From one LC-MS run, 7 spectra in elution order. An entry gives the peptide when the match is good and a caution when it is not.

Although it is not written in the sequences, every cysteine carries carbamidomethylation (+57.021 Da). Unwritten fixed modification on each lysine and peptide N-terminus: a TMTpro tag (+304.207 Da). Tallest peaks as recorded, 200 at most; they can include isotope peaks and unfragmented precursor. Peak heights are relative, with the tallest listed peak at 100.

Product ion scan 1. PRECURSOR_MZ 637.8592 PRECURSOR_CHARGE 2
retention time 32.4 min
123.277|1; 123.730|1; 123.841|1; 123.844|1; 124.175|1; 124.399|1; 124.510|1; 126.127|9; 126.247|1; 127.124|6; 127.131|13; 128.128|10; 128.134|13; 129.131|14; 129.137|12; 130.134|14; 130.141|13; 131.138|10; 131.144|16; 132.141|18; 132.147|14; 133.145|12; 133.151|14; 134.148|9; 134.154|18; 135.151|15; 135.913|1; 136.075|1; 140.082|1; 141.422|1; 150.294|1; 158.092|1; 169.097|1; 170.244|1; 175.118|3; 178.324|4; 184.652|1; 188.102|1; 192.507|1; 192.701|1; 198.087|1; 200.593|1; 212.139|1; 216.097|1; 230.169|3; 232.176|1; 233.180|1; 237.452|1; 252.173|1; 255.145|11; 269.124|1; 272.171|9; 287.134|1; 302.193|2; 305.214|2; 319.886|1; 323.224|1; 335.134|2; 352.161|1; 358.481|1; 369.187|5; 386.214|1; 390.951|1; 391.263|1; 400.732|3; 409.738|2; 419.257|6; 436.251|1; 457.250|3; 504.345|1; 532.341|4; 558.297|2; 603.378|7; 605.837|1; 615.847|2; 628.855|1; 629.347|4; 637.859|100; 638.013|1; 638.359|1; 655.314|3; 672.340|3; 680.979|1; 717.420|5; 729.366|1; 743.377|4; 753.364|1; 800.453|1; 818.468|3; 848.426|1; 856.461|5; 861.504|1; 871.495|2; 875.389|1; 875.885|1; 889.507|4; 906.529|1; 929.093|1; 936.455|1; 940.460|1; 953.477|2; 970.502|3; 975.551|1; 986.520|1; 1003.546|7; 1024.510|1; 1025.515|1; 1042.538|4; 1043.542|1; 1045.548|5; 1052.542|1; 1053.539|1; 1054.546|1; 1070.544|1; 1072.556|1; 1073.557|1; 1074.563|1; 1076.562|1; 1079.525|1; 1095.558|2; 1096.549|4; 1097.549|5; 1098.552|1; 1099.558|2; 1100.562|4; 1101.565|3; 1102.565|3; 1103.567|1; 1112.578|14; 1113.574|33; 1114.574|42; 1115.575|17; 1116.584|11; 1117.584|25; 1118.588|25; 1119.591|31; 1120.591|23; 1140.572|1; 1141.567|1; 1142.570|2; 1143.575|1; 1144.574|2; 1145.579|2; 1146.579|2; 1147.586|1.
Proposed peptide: NLANTANPR
Certainty: confident
Lower-ranked matches: nothing close
Mods: only the fixed ones
Theoretical neutral mass: 1273.7063 Da
Cleavages seen: 8 of 8
Fragment ions:
175.118	y1
272.171	y2
386.214	y3
457.250	y4
558.297	y5
672.340	y6
743.377	y7
856.461	y8
419.257	b1
532.341	b2
603.378	b3
717.420	b4
818.468	b5
889.507	b6
1003.546	b7
158.092	y1-NH3
255.145	y2-NH3
369.187	y3-NH3
655.314	y6-NH3
800.453	b5-H2O
871.495	b6-H2O
986.520	b7-NH3
391.263	a1
504.345	a2
861.504	a6
975.551	a7
628.855	prec-H2O++
629.347	prec-NH3++
637.859	prec++
269.124	int ANT-H2O
287.134	int ANT
305.214	whole tag
126.127	reporter ion
127.124	reporter ion
127.131	reporter ion
128.128	reporter ion
128.134	reporter ion
129.131	reporter ion
129.137	reporter ion
130.134	reporter ion
130.141	reporter ion
131.138	reporter ion
131.144	reporter ion
132.141	reporter ion
132.147	reporter ion
133.145	reporter ion
133.151	reporter ion
134.148	reporter ion
134.154	reporter ion
135.151	reporter ion
638.359	prec++ isotope

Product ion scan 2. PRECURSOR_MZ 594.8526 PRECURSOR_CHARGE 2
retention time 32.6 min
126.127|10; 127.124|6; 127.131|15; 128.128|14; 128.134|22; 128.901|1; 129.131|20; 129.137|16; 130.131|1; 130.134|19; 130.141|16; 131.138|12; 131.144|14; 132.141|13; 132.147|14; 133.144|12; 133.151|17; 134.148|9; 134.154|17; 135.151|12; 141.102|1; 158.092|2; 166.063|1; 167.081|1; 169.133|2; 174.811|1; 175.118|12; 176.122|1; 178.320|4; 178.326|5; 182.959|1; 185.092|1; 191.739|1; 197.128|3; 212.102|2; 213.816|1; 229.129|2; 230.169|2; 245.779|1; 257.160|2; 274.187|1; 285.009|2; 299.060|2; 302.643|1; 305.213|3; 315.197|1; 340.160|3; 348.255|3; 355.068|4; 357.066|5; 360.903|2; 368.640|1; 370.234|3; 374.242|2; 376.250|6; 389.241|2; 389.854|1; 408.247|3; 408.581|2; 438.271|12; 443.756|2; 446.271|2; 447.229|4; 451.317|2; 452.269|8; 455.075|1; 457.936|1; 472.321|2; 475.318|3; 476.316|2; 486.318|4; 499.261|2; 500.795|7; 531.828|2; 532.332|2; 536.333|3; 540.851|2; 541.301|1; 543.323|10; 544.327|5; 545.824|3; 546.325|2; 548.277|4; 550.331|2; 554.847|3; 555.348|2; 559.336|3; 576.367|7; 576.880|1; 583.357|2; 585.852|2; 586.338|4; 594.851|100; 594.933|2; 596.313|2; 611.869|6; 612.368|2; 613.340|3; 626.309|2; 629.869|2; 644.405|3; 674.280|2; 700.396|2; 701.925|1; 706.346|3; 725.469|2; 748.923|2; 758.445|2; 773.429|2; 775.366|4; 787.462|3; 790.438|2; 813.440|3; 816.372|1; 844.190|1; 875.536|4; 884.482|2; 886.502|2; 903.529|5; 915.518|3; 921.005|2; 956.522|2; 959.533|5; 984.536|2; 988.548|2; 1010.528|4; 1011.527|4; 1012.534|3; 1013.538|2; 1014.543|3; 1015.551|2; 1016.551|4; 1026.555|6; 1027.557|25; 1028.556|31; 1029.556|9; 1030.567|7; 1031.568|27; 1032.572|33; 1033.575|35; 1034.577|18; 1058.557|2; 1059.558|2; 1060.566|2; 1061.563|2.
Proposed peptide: AVTPNQVR
Certainty: fairly confident
Lower-ranked matches: nothing close
Mods: only the fixed ones
Theoretical neutral mass: 1187.6947 Da
Cleavages seen: 6 of 7
Fragment ions:
175.118	y1
274.187	y2
613.340	y5
376.250	b1
475.318	b2
576.367	b3
787.462	b5
915.518	b6
158.092	y1-NH3
257.160	y2-NH3
499.261	y4-NH3
348.255	a1
585.852	prec-H2O++
586.338	prec-NH3++
594.851	prec++
305.213	whole tag
126.127	reporter ion
127.124	reporter ion
127.131	reporter ion
128.128	reporter ion
128.134	reporter ion
129.131	reporter ion
129.137	reporter ion
130.131	reporter ion
130.134	reporter ion
130.141	reporter ion
131.138	reporter ion
131.144	reporter ion
132.141	reporter ion
132.147	reporter ion
133.144	reporter ion
133.151	reporter ion
134.148	reporter ion
134.154	reporter ion
135.151	reporter ion
176.122	y1 isotope

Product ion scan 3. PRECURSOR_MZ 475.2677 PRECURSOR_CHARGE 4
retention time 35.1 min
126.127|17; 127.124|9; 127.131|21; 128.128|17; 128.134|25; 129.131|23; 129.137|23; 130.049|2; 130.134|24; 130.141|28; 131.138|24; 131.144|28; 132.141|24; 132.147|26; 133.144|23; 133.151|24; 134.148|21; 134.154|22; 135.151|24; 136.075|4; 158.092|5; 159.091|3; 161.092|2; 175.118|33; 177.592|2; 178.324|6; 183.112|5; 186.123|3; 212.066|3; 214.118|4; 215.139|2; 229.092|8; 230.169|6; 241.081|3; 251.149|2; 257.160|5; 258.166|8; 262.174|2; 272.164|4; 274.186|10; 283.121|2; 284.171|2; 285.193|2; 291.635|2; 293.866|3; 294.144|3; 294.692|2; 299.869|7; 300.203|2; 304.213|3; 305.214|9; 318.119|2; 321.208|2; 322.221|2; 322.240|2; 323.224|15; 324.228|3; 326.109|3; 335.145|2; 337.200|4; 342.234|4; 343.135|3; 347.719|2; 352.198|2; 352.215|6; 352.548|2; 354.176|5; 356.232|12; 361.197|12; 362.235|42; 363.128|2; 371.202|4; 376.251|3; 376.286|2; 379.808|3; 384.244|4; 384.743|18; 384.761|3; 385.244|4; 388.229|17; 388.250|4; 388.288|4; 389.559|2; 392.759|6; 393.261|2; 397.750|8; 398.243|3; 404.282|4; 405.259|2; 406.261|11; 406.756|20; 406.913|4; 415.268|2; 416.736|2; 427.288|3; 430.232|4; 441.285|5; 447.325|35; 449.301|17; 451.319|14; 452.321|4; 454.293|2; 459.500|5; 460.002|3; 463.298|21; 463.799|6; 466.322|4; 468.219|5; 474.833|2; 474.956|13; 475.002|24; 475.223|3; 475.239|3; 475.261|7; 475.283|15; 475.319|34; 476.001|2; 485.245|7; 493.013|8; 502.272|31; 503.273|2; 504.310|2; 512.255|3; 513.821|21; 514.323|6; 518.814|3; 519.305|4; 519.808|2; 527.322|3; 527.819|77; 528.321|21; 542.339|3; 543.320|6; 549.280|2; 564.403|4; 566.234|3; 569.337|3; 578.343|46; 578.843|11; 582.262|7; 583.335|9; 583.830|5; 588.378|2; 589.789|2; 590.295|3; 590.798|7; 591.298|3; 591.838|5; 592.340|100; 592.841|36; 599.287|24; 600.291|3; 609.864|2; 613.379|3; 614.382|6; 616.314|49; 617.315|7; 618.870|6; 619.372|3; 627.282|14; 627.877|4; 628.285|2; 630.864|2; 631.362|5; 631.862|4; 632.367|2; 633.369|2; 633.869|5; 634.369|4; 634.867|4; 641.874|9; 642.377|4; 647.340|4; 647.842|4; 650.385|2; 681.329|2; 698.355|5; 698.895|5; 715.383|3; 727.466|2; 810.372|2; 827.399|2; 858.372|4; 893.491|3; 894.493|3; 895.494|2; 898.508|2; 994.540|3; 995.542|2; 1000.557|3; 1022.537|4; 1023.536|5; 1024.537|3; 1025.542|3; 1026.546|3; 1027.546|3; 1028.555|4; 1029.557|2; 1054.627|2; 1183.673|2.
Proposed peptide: RLHTLEEVNNNVR
Certainty: confident
Lower-ranked matches: nothing close
Mods: only the fixed ones
Theoretical neutral mass: 1897.0454 Da
Cleavages seen: 10 of 12
Fragment ions:
175.118	y1
274.186	y2
388.229	y3
502.272	y4
616.314	y5
715.383	y6
356.232	b3++
406.756	b4++
463.298	b5++
1054.627	b6
527.819	b6++
352.215	b6+++
1183.673	b7
592.340	b7++
641.874	b8++
698.895	b9++
158.092	y1-NH3
257.160	y2-NH3
371.202	y3-NH3
485.245	y4-NH3
599.287	y5-NH3
698.355	y6-NH3
827.399	y7-NH3
347.719	b3-NH3++
397.750	b4-H2O++
398.243	b4-NH3++
454.293	b5-H2O++
518.814	b6-H2O++
519.305	b6-NH3++
583.335	b7-H2O++
186.123	int VN-CO
214.118	int VN
215.139	int TL
229.092	int NN
251.149	int LH
343.135	int NNN
352.198	int LHT
305.214	whole tag
126.127	reporter ion
127.124	reporter ion
127.131	reporter ion
128.128	reporter ion
128.134	reporter ion
129.131	reporter ion
129.137	reporter ion
130.134	reporter ion
130.141	reporter ion
131.138	reporter ion
131.144	reporter ion
132.141	reporter ion
132.147	reporter ion
133.144	reporter ion
133.151	reporter ion
134.148	reporter ion
134.154	reporter ion
135.151	reporter ion
352.548	b6+++ isotope
463.799	b5++ isotope
503.273	y4 isotope
519.808	b6-NH3++ isotope
528.321	b6++ isotope
592.841	b7++ isotope
600.291	y5-NH3 isotope
617.315	y5 isotope
642.377	b8++ isotope

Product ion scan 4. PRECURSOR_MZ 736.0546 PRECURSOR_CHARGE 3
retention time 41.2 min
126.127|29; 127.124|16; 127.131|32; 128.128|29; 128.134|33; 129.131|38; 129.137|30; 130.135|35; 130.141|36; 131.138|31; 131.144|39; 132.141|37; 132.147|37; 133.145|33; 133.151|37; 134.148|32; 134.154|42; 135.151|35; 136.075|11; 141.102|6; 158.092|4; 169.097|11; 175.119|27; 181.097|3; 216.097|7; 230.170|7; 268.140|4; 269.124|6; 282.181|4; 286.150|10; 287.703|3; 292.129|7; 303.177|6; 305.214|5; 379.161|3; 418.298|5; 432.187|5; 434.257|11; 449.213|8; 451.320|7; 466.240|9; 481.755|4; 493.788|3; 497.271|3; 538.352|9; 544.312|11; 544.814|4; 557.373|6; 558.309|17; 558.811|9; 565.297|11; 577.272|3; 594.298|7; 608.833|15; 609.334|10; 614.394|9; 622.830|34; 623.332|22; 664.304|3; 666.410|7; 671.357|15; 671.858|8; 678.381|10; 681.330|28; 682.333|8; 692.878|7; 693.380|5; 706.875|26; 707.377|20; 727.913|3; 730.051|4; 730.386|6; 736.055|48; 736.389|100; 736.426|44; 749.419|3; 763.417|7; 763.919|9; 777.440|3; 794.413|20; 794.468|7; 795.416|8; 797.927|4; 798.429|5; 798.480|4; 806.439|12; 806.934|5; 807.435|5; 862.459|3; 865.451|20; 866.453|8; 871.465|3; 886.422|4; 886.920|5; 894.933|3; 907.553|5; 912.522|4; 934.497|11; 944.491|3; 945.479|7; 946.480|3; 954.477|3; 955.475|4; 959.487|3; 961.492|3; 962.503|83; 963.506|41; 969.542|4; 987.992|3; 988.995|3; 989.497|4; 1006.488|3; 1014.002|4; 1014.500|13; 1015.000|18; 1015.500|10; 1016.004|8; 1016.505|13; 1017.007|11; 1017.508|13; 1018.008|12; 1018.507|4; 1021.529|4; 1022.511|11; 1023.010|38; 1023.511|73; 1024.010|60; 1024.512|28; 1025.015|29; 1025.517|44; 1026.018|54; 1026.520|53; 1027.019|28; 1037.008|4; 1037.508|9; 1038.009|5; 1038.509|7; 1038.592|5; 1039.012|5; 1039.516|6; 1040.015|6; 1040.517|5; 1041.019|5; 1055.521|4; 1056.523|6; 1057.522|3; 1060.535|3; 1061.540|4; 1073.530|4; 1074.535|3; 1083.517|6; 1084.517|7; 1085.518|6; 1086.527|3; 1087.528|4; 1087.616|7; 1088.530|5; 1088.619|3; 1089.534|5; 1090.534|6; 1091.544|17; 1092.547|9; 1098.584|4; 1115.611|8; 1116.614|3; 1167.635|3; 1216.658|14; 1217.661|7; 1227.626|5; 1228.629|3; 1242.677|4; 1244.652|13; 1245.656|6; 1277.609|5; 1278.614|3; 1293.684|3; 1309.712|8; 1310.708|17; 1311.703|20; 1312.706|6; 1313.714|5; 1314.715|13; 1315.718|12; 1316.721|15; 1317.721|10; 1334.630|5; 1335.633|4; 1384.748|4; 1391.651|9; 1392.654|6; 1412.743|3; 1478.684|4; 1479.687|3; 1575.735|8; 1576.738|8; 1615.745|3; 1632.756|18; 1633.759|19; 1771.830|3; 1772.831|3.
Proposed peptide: LRGPSGGGEEPALSQYQR
Certainty: confident
Lower-ranked matches: nothing close
Mods: only the fixed ones
Theoretical neutral mass: 2205.1463 Da
Cleavages seen: 17 of 17
Fragment ions:
175.119	y1
303.177	y2
466.240	y3
594.298	y4
681.330	y5
794.413	y6
865.451	y7
962.503	y8
481.755	y8++
1091.544	y9
1277.609	y11
1334.630	y12
1391.651	y13
1478.684	y14
1575.735	y15
1632.756	y16
894.933	y17++
418.298	b1
287.703	b2++
493.788	b8++
1115.611	b9
558.309	b9++
1244.652	b10
622.830	b10++
671.357	b11++
1412.743	b12
706.875	b12++
763.417	b13++
158.092	y1-NH3
286.150	y2-NH3
449.213	y3-NH3
577.272	y4-NH3
664.304	y5-NH3
944.491	y8-H2O
945.479	y8-NH3
1073.530	y9-H2O
1615.745	y16-NH3
1771.830	y17-NH3
886.422	y17-NH3++
557.373	b2-NH3
614.394	b3-NH3
798.480	b5-NH3
912.522	b7-NH3
969.542	b8-NH3
1098.584	b9-NH3
1227.626	b10-NH3
797.927	b14-H2O++
1087.616	a9
1216.658	a10
1384.748	a12
730.051	prec-H2O+++
736.055	prec+++
141.102	int PA-CO
169.097	int PA
216.097	int SQ
282.181	int PAL
292.129	int QY
379.161	int SQY
497.271	int PALSQ
136.075	imm(Y)
305.214	whole tag
126.127	reporter ion
127.124	reporter ion
127.131	reporter ion
128.128	reporter ion
128.134	reporter ion
129.131	reporter ion
129.137	reporter ion
130.135	reporter ion
130.141	reporter ion
131.138	reporter ion
131.144	reporter ion
132.141	reporter ion
132.147	reporter ion
133.145	reporter ion
133.151	reporter ion
134.148	reporter ion
134.154	reporter ion
135.151	reporter ion
558.811	b9++ isotope
623.332	b10++ isotope
671.858	b11++ isotope
682.333	y5 isotope
707.377	b12++ isotope
730.386	prec-H2O+++ isotope
736.389	prec+++ isotope
763.919	b13++ isotope
795.416	y6 isotope
798.429	b14-H2O++ isotope
866.453	y7 isotope
886.920	y17-NH3++ isotope
946.480	y8-NH3 isotope
963.506	y8 isotope
1074.535	y9-H2O isotope
1088.619	a9 isotope
1092.547	y9 isotope
1116.614	b9 isotope
1217.661	a10 isotope
1228.629	b10-NH3 isotope
1245.656	b10 isotope
1278.614	y11 isotope
1335.633	y12 isotope
1392.654	y13 isotope
1479.687	y14 isotope
1576.738	y15 isotope
1633.759	y16 isotope
1772.831	y17-NH3 isotope

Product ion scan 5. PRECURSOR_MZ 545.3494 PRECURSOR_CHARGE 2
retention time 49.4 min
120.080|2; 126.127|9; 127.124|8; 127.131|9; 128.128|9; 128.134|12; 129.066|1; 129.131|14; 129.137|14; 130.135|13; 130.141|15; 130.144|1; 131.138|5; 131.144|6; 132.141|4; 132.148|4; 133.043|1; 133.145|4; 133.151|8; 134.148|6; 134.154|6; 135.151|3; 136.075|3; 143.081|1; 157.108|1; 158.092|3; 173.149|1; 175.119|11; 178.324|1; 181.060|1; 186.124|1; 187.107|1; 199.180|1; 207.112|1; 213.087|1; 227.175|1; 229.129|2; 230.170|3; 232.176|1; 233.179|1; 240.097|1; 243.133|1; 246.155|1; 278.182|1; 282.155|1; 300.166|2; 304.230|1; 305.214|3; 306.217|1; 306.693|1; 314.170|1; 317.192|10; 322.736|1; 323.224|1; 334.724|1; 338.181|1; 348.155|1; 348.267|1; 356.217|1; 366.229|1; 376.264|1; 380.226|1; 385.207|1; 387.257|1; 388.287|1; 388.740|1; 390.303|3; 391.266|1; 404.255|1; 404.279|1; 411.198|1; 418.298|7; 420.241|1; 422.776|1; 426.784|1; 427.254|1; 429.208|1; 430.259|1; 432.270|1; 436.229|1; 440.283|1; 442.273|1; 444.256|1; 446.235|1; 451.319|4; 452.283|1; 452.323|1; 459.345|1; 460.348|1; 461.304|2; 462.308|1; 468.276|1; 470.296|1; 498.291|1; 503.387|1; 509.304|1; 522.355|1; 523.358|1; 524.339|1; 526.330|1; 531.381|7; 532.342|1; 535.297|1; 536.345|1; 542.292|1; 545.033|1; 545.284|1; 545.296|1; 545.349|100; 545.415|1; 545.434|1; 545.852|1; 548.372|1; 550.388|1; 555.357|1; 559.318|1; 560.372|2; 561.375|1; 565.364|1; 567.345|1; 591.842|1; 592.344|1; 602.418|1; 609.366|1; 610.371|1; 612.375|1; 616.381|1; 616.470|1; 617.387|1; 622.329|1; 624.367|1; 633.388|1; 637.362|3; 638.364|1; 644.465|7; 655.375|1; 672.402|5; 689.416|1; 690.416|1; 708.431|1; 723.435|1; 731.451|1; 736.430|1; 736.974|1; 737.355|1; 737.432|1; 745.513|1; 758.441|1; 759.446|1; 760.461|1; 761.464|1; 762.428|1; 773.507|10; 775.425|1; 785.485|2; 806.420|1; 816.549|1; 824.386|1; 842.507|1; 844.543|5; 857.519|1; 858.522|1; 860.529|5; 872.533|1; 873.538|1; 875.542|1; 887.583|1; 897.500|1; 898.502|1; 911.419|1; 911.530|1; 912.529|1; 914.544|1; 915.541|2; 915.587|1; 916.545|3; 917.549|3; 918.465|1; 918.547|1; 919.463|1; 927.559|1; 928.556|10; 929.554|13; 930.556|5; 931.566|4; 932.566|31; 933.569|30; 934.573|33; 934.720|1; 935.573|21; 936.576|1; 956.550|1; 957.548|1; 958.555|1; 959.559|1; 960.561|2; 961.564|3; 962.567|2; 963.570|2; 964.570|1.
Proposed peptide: ILLEAAR
Certainty: leaning
Lower-ranked matches: ILIEAAR, doubtful
Mass alone cannot separate the I and L versions.
Fragment ions, assuming the first:
175.119	y1
246.155	y2
317.192	y3
446.235	y4
559.318	y5
672.402	y6
418.298	b1
531.381	b2
644.465	b3
773.507	b4
844.543	b5
915.587	b6
157.108	y1-H2O
158.092	y1-NH3
229.129	y2-NH3
300.166	y3-NH3
429.208	y4-NH3
542.292	y5-NH3
655.375	y6-NH3
390.303	a1
503.387	a2
616.470	a3
745.513	a4
816.549	a5
887.583	a6
536.345	prec-H2O++
545.349	prec++
314.170	int LEA
356.217	int LLE
385.207	int LEAA
427.254	int LLEA
305.214	whole tag
126.127	reporter ion
127.124	reporter ion
127.131	reporter ion
128.128	reporter ion
128.134	reporter ion
129.131	reporter ion
129.137	reporter ion
130.135	reporter ion
130.141	reporter ion
130.144	reporter ion
131.138	reporter ion
131.144	reporter ion
132.141	reporter ion
132.148	reporter ion
133.145	reporter ion
133.151	reporter ion
134.148	reporter ion
134.154	reporter ion
135.151	reporter ion
306.217	whole tag isotope
545.852	prec++ isotope

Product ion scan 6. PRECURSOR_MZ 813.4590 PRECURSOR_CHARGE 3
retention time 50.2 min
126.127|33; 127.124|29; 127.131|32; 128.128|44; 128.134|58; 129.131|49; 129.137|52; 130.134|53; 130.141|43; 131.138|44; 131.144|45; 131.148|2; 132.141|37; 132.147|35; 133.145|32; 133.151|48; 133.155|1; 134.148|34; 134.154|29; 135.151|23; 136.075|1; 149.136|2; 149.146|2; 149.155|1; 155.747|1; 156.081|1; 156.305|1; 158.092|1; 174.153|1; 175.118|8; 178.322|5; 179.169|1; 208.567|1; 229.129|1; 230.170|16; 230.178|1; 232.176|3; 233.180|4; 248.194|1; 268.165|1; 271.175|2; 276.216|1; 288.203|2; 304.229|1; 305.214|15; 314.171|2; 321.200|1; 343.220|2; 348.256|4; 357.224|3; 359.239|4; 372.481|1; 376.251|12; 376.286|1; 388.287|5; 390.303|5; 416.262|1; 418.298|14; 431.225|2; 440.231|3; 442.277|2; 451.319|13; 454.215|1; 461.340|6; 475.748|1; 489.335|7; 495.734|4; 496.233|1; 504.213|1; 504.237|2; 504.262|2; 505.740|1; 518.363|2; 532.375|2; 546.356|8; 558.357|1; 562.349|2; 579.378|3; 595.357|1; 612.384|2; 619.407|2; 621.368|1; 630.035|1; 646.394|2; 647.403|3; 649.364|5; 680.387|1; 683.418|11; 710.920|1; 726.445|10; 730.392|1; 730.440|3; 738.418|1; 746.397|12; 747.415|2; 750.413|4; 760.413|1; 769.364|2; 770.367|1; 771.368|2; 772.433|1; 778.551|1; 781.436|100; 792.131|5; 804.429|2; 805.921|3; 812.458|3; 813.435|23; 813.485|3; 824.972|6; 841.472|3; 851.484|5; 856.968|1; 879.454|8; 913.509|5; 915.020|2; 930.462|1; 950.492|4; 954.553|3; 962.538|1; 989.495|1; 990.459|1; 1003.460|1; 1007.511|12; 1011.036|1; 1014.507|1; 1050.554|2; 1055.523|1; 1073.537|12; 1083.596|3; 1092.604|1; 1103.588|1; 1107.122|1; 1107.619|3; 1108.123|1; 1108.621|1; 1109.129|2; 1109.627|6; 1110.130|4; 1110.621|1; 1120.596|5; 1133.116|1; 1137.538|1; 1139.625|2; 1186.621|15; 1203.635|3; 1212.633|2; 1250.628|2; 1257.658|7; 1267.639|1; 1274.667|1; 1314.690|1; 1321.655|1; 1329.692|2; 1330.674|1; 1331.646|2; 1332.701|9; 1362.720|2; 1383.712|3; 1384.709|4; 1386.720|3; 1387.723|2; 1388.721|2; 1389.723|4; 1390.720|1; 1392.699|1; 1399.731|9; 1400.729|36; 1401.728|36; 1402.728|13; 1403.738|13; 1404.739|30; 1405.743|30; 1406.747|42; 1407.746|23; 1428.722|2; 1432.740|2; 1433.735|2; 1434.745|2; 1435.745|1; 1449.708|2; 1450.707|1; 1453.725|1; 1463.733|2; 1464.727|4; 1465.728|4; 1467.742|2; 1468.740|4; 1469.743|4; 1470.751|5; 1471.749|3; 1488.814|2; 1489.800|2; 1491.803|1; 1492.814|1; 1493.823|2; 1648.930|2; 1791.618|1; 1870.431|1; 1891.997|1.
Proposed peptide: LQTM[Oxidation]KEELDFQK
Certainty: fairly confident
Lower-ranked matches: nothing close
Mods: oxidation on M4
Theoretical neutral mass: 2437.3708 Da
Cleavages seen: 10 of 11
Fragment ions:
451.319	y1
579.378	y2
726.445	y3
841.472	y4
954.553	y5
1083.596	y6
1212.633	y7
1011.036	y11++
418.298	b1
546.356	b2
647.403	b3
856.968	b9++
562.349	y2-NH3
730.440	b4-CH4SO
1648.930	b9-CH4SO
390.303	a1
518.363	a2
619.407	a3
792.131	prec-CH4SO+++
305.214	whole tag
126.127	reporter ion
127.124	reporter ion
127.131	reporter ion
128.128	reporter ion
128.134	reporter ion
129.131	reporter ion
129.137	reporter ion
130.134	reporter ion
130.141	reporter ion
131.138	reporter ion
131.144	reporter ion
131.148	reporter ion
132.141	reporter ion
132.147	reporter ion
133.145	reporter ion
133.151	reporter ion
133.155	reporter ion
134.148	reporter ion
134.154	reporter ion
135.151	reporter ion

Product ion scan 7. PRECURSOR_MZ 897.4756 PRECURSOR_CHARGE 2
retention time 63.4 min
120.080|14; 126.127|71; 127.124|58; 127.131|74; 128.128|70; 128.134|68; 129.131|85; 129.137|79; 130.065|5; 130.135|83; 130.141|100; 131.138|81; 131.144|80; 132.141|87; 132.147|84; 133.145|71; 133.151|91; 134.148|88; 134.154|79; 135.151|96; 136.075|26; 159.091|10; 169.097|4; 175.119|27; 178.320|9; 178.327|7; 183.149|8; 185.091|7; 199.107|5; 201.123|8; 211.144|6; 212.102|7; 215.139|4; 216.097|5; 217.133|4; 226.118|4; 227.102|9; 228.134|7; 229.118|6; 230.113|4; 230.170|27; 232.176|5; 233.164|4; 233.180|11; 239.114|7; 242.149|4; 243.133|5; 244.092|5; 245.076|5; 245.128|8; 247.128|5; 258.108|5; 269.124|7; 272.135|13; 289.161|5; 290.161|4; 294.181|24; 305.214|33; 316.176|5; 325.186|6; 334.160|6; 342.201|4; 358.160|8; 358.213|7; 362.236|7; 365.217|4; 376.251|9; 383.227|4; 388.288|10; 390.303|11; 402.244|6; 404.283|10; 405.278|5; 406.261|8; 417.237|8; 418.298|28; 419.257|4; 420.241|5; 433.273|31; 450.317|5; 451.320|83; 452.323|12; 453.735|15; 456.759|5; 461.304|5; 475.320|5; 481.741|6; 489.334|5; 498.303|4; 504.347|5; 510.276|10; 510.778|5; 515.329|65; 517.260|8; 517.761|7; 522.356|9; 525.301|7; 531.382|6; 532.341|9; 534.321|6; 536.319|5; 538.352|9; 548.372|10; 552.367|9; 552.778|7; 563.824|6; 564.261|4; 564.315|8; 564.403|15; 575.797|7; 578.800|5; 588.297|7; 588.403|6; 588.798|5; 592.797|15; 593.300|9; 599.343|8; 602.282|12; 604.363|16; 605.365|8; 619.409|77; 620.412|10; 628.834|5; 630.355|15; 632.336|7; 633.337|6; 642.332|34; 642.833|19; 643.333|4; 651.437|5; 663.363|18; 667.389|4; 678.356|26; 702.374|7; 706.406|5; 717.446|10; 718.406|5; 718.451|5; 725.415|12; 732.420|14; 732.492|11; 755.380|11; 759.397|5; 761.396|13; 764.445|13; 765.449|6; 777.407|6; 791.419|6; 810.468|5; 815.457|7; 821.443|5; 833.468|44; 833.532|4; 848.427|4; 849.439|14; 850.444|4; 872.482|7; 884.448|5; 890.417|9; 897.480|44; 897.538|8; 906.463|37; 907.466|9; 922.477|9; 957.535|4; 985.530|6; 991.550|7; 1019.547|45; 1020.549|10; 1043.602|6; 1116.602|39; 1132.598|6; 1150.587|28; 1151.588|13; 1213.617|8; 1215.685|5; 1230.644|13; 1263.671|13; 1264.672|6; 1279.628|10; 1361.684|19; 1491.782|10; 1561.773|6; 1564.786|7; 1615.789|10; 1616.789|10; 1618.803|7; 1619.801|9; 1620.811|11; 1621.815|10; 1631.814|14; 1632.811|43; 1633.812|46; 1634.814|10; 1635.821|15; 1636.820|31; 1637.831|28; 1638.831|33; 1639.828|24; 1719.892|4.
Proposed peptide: QMNPFIEDILNR
Certainty: confident
Lower-ranked matches: nothing close
Mods: only the fixed ones
Theoretical neutral mass: 1792.9466 Da
Cleavages seen: 11 of 11
Fragment ions:
175.119	y1
289.161	y2
402.244	y3
515.329	y4
630.355	y5
759.397	y6
872.482	y7
1019.547	y8
510.276	y8++
1116.602	y9
1230.644	y10
1361.684	y11
433.273	b1
564.315	b2
678.356	b3
922.477	b5
1279.628	b8
272.135	y2-NH3
498.303	y4-NH3
1213.617	y10-NH3
405.278	a1
536.319	a2
897.480	prec++
342.201	int DIL
358.160	int IED
358.213	int PFI
602.282	int PFIED
120.080	imm(F)
305.214	whole tag
126.127	reporter ion
127.124	reporter ion
127.131	reporter ion
128.128	reporter ion
128.134	reporter ion
129.131	reporter ion
129.137	reporter ion
130.135	reporter ion
130.141	reporter ion
131.138	reporter ion
131.144	reporter ion
132.141	reporter ion
132.147	reporter ion
133.145	reporter ion
133.151	reporter ion
134.148	reporter ion
134.154	reporter ion
135.151	reporter ion
510.778	y8++ isotope
1020.549	y8 isotope

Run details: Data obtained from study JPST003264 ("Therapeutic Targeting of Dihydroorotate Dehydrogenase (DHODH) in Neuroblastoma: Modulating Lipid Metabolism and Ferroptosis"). Sample: Homo sapiens. The study tests whether the multi-kinase inhibitor Regorafenib acts through DHODH inhibition in neuroblastoma. Proteomes of SK-N-BE(2)C cells treated with Regorafenib or DMSO were compared with DHODH shRNA knockdown and LacZ control cells, three biological replicates each. All samples were multiplexed in one TMTpro 18-plex set and fractionated. Cells lysed in SDC/SLS phase-transfer buffer, reduced, alkylated, Lys-C/trypsin digested, TMTpro 18-plex labelled, pooled, high-pH reversed-phase fractionated into 8 fractions; nano-LC C18 50 min gradient, Orbitrap Fusion Lumos DDA HCD MS2. Sample conditions: strain: SK-N-BE(2)C; material: cells; medium: DMEM with 10% fetal bovine serum; mixed conditions: Regorafenib vs DMSO vehicle, DHODH shRNA knockdown vs LacZ control; fraction: fraction 7. Protease: trypsin. These are HCD spectra acquired on Orbitrap Fusion Lumos.